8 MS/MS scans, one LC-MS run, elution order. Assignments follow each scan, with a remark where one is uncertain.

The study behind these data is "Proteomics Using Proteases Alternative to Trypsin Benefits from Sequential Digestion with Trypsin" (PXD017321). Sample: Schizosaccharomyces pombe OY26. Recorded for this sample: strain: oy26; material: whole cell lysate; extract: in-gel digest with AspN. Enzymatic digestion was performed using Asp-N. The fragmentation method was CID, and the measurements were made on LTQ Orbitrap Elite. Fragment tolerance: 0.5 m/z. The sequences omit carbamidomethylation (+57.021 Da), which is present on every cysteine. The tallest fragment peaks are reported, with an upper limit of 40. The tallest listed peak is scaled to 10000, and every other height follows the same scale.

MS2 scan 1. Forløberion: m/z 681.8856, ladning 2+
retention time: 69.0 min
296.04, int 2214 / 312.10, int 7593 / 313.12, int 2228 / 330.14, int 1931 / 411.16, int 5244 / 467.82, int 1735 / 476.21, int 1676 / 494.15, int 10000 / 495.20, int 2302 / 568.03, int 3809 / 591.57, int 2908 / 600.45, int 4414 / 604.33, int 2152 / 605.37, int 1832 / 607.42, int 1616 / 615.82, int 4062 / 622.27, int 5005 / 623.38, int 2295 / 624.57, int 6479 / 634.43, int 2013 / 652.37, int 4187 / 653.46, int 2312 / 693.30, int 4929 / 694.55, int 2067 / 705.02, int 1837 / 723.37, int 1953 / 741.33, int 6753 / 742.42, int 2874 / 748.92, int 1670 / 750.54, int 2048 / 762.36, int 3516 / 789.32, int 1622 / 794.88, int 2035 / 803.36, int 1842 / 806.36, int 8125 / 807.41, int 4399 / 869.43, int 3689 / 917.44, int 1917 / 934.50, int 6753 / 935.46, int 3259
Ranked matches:
  DLTVKLAKPTNY: 99%
Calculated monoisotopic mass: 1361.7555 Da; Bonds covered: 9 of 11; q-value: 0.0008; Stretches of unproven order: P9-T10, N11-Y12
Assignments: y2+ = 296.04, b3-H2O+ = 312.10, b3+ = 330.14, b4-H2O+ = 411.16, y8++ = 467.82, y4-H2O+ = 476.21, y4+ = 494.15, y4+ 13C = 495.20, y10++ = 568.03, y5-H2O+ = 604.33, y5+ = 622.27, y5+ 13C = 623.38, y11++ = 624.57, b6-H2O+ = 652.37, b6-H2O+ 13C = 653.46, y6+ = 693.30, b7-H2O+ = 723.37, b7+ = 741.33, b7+ 13C = 742.42, y7-NH3+ = 789.32, y7+ = 806.36, y7+ 13C = 807.41, b8+ = 869.43, y8-NH3+ = 917.44, y8+ = 934.50, y8+ 13C = 935.46

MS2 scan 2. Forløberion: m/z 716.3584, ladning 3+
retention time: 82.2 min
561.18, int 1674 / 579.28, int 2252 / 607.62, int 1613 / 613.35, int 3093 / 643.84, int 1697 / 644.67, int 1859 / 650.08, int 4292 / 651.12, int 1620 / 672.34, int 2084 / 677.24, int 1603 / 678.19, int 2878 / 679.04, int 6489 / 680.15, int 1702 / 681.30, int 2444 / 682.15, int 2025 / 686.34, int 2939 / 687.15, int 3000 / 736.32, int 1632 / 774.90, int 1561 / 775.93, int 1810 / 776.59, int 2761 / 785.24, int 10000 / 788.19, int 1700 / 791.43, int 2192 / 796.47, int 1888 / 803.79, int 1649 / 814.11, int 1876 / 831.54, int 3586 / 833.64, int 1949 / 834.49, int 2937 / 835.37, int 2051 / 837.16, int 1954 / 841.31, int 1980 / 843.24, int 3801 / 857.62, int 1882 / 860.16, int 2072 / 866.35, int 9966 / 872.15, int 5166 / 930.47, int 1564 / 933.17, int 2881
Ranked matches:
  DTAKYPN(deam)GARWYKQIATY: 90%
Calculated monoisotopic mass: 2146.0484 Da; Bonds covered: 6 of 17; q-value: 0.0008; Stretches of unproven order: D1-A3, G8-A16, T17-Y18
Assignments: b5-H2O+ or b14+++ = 561.18, b5+ = 579.28, y11++ = 679.04, y12++ = 736.32, y13++ = 785.24, b7+ = 791.43, y14++ = 866.35, y15++ = 930.47, b16++ = 933.17

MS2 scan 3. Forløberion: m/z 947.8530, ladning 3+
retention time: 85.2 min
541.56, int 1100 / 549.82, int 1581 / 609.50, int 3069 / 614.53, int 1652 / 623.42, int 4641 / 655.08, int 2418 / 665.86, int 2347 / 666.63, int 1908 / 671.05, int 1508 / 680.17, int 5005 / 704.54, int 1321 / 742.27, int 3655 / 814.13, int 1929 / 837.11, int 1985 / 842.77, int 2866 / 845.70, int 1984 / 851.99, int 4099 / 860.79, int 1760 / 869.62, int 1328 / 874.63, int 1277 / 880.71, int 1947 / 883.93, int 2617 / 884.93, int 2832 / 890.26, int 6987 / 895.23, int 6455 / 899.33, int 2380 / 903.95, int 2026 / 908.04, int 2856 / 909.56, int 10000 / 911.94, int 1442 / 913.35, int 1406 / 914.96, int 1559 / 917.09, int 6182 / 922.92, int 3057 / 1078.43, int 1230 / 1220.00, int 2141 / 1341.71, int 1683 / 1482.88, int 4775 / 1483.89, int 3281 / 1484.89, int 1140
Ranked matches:
  DRLRSMPNQFLPPTVNRTKGMILVG at M+1: 60%
  something else: 40%
Assignments: b9++ = 549.82, b10++ or b16+++ = 623.42, b11++ = 680.17, y14++ = 742.27, b22+++ = 851.99, y24+++ = 909.56, b24+++ = 922.92, b11-NH3+ = 1341.71, y14+ = 1482.88, y14+ 13C = 1483.89

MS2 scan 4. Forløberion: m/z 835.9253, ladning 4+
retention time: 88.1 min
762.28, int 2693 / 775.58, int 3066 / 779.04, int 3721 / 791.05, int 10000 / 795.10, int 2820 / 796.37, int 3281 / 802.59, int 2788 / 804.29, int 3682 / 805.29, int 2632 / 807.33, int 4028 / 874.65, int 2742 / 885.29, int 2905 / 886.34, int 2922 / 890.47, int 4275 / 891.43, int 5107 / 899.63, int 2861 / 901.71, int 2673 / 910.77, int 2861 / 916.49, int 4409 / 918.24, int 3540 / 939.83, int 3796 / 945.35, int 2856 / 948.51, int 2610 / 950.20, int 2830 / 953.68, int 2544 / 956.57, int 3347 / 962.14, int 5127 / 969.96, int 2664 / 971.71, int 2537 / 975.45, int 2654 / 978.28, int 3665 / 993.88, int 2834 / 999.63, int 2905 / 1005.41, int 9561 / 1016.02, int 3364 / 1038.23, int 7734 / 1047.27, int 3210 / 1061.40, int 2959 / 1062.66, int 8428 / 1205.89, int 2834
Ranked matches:
  DLVETLMKCQPSYIRTIKPNQTKSPNDY at M+1: 70%
  something else: 30%
Assignments: b7+ = 802.59, y20+++ = 804.29, b15++ = 918.24, y24+++ = 962.14, y16++ = 969.96, y18++ = 1061.40, y20++ = 1205.89

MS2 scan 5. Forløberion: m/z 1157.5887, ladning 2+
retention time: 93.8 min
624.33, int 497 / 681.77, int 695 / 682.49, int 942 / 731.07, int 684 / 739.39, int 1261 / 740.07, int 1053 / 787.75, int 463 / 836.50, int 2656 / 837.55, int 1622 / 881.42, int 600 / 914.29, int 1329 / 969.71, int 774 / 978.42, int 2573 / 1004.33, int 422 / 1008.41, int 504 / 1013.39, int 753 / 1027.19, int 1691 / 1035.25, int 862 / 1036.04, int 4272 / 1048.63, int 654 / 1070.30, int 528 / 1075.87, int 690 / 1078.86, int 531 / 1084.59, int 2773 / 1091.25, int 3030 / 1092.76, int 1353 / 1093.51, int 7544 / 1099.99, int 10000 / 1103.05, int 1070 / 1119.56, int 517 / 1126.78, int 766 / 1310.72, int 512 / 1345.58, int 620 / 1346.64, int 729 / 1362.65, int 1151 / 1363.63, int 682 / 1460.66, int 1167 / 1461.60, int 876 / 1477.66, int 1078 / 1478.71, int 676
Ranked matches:
  DNEWGYSRRVVDLVAYTAAK at M+1: 99%
Calculated monoisotopic mass: 2312.1549 Da; Bonds covered: 7 of 19; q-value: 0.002; Stretches of unproven order: N2-E3, W4-R8, R9-V11, L13-V14, A15-A18, A19-K20
Assignments: y6+ = 624.33, b12++ = 739.39, y8+ = 836.50, y8+ 13C = 837.55, y17++ = 978.42, b8+ = 1008.41, b18++ = 1048.63, y19++ = 1099.99, b11-NH3+ = 1345.58, b11+ = 1362.65, b11+ 13C = 1363.63, b12-NH3+ = 1460.66, b12-NH3+ 13C = 1461.60, b12+ = 1477.66, b12+ 13C = 1478.71

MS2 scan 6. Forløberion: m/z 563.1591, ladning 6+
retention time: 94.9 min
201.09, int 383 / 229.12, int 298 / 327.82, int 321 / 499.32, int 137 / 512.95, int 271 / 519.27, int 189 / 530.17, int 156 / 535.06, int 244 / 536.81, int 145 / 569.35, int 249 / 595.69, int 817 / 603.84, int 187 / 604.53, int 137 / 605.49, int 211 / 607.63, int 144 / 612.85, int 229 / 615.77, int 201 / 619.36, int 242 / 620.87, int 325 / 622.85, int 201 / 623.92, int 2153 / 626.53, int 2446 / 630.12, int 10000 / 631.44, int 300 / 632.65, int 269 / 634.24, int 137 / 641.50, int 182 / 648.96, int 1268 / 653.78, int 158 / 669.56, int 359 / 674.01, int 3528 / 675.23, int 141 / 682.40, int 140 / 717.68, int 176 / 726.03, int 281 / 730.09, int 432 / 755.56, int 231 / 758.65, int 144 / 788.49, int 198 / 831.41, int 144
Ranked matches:
  DIARILTVINESNRLAAREAYKNKKYIPL at M+1: 85%
  something else: 15%
Calculated monoisotopic mass: 3371.9041 Da; Bonds covered: 2 of 28; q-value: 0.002; Stretches of unproven order: D1-I5, L6-E19, A20-L29
Assignments: a2+ = 201.09, b5+ = 569.35, y10++ = 619.36

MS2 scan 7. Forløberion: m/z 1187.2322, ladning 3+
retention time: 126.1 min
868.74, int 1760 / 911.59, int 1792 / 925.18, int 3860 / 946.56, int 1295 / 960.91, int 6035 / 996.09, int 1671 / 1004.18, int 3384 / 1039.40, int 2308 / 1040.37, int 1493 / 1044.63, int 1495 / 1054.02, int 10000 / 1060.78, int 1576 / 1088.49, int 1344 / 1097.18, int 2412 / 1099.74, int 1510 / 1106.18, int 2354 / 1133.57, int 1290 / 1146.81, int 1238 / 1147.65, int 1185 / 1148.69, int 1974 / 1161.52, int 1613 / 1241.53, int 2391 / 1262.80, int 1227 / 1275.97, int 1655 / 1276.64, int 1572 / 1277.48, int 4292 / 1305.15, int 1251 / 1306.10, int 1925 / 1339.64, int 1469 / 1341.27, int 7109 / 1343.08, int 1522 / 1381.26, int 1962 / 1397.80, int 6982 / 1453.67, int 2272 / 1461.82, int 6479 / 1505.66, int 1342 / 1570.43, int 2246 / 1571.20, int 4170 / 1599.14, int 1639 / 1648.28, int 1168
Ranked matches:
  DEPNQGRYITYRELLASVSQCAGALQSMGVGMG at M+1: 40%
  DEPN(deam)QGRYITYRELLASVSQCAGALQSMGVGMG: 35%
  DEPNQ(deam)GRYITYRELLASVSQCAGALQSMGVGMG: 10%
  something else: 15%
The extra dalton could be deamidation or an isotope peak.
Assignments for the first candidate: b14++ = 868.74, b15++ = 925.18, b16++ = 960.91, b17++ = 1004.18, b18-H2O++ = 1044.63, b18++ = 1054.02, b19++ = 1097.18, y32+++ = 1148.69, b20++ = 1161.52, b21++ = 1241.53, b22++ = 1276.64, b23++ = 1305.15, y15+ = 1453.67, b28++ = 1570.43, b29++ = 1599.14, b30++ = 1648.28

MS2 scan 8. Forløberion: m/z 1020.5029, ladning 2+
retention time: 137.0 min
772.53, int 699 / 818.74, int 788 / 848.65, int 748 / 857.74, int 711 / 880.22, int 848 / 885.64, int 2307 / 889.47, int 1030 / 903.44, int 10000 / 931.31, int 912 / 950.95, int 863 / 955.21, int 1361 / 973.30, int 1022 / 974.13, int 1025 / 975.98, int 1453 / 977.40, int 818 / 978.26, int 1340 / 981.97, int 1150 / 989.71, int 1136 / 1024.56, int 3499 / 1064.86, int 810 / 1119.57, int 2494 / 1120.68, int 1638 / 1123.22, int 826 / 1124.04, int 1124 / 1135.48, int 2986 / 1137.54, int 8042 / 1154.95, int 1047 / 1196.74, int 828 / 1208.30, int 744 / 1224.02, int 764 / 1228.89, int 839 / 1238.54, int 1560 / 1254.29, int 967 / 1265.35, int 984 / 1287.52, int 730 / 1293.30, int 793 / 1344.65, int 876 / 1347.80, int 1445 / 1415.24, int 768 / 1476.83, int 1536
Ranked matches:
  (ac)-DYNFNTQVLPIEFDGLL: 35%
  something else: 65%
Assignments: y8+ = 903.44, b8+ = 1024.56, b9-H2O+ = 1119.57, b9-H2O+ 13C = 1120.68, b9+ = 1137.54, y12+ = 1344.65, b11+ = 1347.80, b12+ = 1476.83